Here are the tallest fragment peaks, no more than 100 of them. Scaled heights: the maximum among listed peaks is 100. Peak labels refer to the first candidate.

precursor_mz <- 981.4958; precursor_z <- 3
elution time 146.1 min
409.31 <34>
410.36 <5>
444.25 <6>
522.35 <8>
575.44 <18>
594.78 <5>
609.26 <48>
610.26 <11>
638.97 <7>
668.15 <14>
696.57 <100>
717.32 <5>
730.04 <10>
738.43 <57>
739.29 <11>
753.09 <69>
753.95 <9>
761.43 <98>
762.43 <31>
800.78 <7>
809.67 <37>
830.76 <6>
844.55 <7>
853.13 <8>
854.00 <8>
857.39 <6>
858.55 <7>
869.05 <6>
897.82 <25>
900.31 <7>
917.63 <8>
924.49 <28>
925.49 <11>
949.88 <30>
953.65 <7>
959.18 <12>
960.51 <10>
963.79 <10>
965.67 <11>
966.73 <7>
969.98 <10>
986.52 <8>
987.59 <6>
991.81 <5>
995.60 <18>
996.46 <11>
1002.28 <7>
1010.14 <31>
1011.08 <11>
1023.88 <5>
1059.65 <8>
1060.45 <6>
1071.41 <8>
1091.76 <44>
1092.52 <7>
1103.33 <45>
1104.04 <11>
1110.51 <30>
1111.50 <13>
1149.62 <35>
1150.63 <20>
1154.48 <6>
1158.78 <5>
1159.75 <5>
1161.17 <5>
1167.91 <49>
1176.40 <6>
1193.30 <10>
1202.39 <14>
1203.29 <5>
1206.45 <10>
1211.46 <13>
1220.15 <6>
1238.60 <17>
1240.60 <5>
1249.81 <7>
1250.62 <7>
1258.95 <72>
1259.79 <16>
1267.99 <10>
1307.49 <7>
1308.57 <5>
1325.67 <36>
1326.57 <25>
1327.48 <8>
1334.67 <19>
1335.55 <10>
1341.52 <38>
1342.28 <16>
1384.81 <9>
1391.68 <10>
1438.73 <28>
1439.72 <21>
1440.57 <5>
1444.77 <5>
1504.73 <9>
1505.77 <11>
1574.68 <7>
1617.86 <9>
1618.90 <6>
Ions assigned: 409.31 is y3; 522.35 is y4; 609.26 is y5; 738.43 is y6; 924.49 is y7; 995.60 is y8; 1110.51 is y9; 1238.60 is y10; 1325.67 is y11; 1438.73 is y12; 869.05 is y15²⁺; 897.82 is y16²⁺; 1091.76 is y19²⁺; 444.25 is b2; 761.43 is b5; 858.55 is b6; 986.52 is b7; 1149.62 is b8; 575.44 is b8²⁺; 1334.67 is b10; 1391.68 is b11; 696.57 is b11²⁺; 1504.73 is b12; 753.09 is b12²⁺; 1617.86 is b13; 809.67 is b13²⁺; 853.13 is b14²⁺; 1010.14 is b17²⁺; 1103.33 is b18²⁺; 1167.91 is b19²⁺; 1211.46 is b20²⁺; 1267.99 is b21²⁺; 1341.52 is b22²⁺; 1384.81 is b23²⁺; 969.98 is y17-H2O²⁺; 965.67 is b16-H2O²⁺; 1158.78 is b19-H2O²⁺; 410.36 is y3 13C; 610.26 is y5 13C; 739.29 is y6 13C; 762.43 is b5 13C; 925.49 is y7 13C; 987.59 is b7 13C; 996.46 is y8 13C; 1111.50 is y9 13C; 1150.63 is b8 13C; 1326.57 is y11 13C; 1335.55 is b10 13C; 1439.72 is y12 13C; 1618.90 is b13 13C
Candidate: (tmt)-LTSTEPQYGQGILSQDAWESLFSR (0.99)
Mods: a TMT 6/10/11-plex tag on the N-terminus
Formula: C128[13C]4H201N32[15N]O43
Theoretical neutral mass: 2941.4661 Da
Precursor mass error: -0.2 ppm
Explained intensity: 72%
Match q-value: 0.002
Source protein: Fatty acid synthase (FASN, P49327)
Protein's organism: Homo sapiens
Termini: one end was not made by the enzyme
Order taken from the database: L1-T2, S3-E5

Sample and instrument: Organism: Homo sapiens. Experimental condition: fraction: 17. Proteolysis was carried out with trypsin. Spectra were acquired by CID fragmentation; the instrument was Orbitrap Fusion Lumos. MS2 resolution: low (0.5 m/z tolerance).